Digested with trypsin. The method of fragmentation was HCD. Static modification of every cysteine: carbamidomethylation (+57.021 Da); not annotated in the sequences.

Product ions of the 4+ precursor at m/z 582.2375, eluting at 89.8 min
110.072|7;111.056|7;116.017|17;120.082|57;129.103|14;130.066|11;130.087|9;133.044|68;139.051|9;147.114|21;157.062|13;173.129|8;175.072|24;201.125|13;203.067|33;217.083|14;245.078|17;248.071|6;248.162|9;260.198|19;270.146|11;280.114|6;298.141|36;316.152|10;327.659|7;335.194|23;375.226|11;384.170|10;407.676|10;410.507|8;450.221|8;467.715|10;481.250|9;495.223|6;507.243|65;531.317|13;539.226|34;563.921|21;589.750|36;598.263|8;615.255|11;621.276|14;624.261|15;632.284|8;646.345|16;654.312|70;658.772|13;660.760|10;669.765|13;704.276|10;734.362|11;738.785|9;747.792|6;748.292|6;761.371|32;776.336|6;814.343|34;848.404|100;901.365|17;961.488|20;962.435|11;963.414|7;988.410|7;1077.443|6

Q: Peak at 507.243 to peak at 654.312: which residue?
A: The residue matching the gap of 147.069 is phenylalanine (F), residue mass 147.068.

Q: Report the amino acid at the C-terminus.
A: K, that is, lysine.

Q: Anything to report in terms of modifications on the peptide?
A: Affirmative: deamidation on N9.

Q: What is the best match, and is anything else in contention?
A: DELHHSGWN(+0.98)TCSSCFGDSTK, probability 99%

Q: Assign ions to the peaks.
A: 147.11 -> y(1); 248.16 -> y(2); 335.19 -> y(3); 450.22 -> y(4); 507.24 -> y(5); 654.31 -> y(6); 327.66 -> y(6)(2+); 814.34 -> y(7); 407.68 -> y(7)(2+); 988.41 -> y(9); 245.08 -> b(2); 495.22 -> b(4); 632.28 -> b(5); 776.34 -> b(7); 1077.44 -> b(9); 539.23 -> b(9)(2+); 589.75 -> b(10)(2+); 669.77 -> b(11)(2+); 129.10 -> y(1)-18; 130.09 -> y(1)-17; 660.76 -> b(11)-18(2+); 704.28 -> b(12)-18(2+); 747.79 -> b(13)-18(2+); 217.08 -> a(2); 157.06 -> int(SS-18); 175.07 -> int(SS); 248.07 -> int(CS); 110.07 -> immonium H; 120.08 -> immonium F; 133.04 -> immonium C(cam); 748.29 -> b(13)-18(2+) iso1
Probable co-eluting peptide: DSLSDDGVDLK (2+, m/z 582.28): 203.07 -> b(2); 260.20 -> y(2); 316.15 -> b(3); 375.23 -> y(3); 531.32 -> y(5); 646.35 -> y(6); 761.37 -> y(7); 848.40 -> y(8); 961.49 -> y(9)